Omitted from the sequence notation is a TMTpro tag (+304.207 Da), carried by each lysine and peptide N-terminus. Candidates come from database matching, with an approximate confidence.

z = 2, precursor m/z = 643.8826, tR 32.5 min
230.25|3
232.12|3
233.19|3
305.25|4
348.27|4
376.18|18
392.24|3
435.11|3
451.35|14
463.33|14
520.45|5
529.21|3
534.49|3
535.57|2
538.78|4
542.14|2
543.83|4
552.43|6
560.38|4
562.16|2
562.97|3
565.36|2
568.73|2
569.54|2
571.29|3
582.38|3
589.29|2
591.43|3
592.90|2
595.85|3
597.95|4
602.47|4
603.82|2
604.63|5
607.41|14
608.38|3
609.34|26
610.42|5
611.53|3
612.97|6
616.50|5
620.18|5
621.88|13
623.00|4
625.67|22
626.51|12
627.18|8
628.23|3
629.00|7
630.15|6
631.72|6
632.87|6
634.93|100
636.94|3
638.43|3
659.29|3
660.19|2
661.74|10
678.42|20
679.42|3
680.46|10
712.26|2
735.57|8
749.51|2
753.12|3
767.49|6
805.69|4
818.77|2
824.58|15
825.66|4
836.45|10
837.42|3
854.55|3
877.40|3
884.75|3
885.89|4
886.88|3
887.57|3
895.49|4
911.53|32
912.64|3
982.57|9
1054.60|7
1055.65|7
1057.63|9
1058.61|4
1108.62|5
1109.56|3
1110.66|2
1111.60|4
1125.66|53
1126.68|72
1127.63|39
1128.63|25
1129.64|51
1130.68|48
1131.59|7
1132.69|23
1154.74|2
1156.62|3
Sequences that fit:
* ASGSAGTK (99%)
PTMs: only the fixed ones; Chemical formula: C42[13C]14H97N11[15N]4O18; Calculated monoisotopic mass: 1285.7487 Da; Matched intensity: 35%; Measured neutral mass: 1285.751 Da
Annotated peaks:
y1	451.35
y2	552.43
y3	609.34
y4	680.46
y5	767.49
y6	824.58
y7	911.53
b1	376.18
b2	463.33
b3	520.45
b4	607.41
b5	678.42
b6	735.57
b7	836.45
y3-H2O	591.43
y5-H2O	749.51
b4-H2O	589.29
a1	348.27
precursor-H2O++	634.93
b4 M+1	608.38
y3 M+1	610.42
b5 M+1	679.42
y6 M+1	825.66
b7 M+1	837.42
y7 M+1	912.64

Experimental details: Derived from Drosophila melanogaster. The sample: material: larval brain; extract: streptavidin pull-down of biotinylated proteins. Digestion protease: trypsin. Instrument: Orbitrap Fusion Lumos (fragmentation by CID). Fragment tolerance: 0.5 m/z.